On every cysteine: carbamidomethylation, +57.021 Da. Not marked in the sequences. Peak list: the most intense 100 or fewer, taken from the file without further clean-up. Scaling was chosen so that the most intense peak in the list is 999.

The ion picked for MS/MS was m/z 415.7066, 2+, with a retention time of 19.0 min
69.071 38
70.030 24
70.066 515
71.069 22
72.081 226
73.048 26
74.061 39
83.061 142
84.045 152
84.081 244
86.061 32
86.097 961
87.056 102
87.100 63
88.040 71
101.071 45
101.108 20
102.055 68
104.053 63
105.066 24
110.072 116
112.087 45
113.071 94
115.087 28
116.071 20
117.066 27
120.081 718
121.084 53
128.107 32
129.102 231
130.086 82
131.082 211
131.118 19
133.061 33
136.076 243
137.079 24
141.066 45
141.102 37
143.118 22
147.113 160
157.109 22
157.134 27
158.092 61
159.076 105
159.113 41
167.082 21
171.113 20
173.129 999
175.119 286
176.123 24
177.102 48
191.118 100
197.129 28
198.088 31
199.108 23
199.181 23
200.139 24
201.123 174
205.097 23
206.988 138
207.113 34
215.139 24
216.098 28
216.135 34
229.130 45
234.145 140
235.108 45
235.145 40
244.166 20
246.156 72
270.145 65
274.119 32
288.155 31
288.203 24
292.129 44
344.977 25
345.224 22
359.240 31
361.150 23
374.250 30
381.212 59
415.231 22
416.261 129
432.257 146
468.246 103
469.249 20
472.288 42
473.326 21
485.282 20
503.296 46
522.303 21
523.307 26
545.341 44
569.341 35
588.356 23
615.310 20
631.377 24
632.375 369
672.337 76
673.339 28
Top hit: ASGYAFSK (95%)
Modified residues: none
Theoretical neutral mass: 829.3970 Da
Precursor error: +2.0 ppm
Bond coverage: 5 of 7
Species: Mus musculus
Observed mass: 829.399 Da
Residues whose order the peaks leave open: A1-S2, Y4-A5
Fragment annotation:
ion	m/z
y1	147.113
y2	234.145
y3	381.212
y5	615.310
y6	672.337
b2	159.076
b3	216.098
y1-H2O	129.102
y1-NH3	130.086
y2-H2O	216.135
b2-H2O	141.066
b3-H2O	198.088
b4-H2O	361.150
a2	131.082
GYA internal	292.129
imm. K-NH3	84.081
imm. K	101.108
imm. F	120.081
imm. Y	136.076
imm. F 13C	121.084
imm. Y 13C	137.079
y6 13C	673.339

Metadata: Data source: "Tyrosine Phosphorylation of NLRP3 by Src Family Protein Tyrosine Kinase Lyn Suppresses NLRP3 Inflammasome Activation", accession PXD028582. The sample was prepared from Mus musculus. The peptides result from digestion with trypsin. Analysis was carried out on Q Exactive HF.